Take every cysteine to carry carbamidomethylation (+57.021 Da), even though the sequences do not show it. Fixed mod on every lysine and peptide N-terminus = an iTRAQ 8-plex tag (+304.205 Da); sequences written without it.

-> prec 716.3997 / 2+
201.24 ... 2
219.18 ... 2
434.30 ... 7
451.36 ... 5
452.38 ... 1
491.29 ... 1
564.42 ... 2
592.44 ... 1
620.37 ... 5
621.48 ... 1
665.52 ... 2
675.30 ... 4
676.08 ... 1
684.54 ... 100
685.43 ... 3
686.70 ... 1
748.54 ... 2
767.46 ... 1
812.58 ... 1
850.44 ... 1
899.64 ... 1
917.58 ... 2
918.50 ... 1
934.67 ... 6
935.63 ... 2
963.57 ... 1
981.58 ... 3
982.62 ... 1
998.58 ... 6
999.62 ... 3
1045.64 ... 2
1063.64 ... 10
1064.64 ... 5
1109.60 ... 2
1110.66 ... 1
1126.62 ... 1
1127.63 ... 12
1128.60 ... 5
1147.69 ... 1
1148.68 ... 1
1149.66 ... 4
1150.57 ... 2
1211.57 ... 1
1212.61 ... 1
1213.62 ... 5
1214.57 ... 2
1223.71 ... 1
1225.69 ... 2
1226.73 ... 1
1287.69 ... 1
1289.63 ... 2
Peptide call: EGEM(+15.99)TLK
Match confidence: 90%
Alternatives: -
PTMs: oxidation on M4
Monoisotopic mass: 1430.7900 Da
Error: -3.6 ppm
Share of listed intensity explained: 10%
Bond coverage: 5 of 6
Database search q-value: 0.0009
Neutral mass: 1430.785 Da
Order not fixed by the main ion series: G2-E3
Marked peaks: 451.36 is y1; 452.38 is y1 isotope; 564.42 is y2; 620.37 is b3; 621.48 is b3 isotope; 665.52 is y3; 998.58 is y6; 999.62 is y6 isotope

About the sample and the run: The sample is from Rattus rattus. Conditions of this sample: material: INS-1E insulinoma cells; strain: INS-1E. Digested with trypsin. Spectra were acquired by CID fragmentation; the instrument was LTQ Orbitrap Velos. Fragment masses are of low resolution, good to about 0.5 m/z.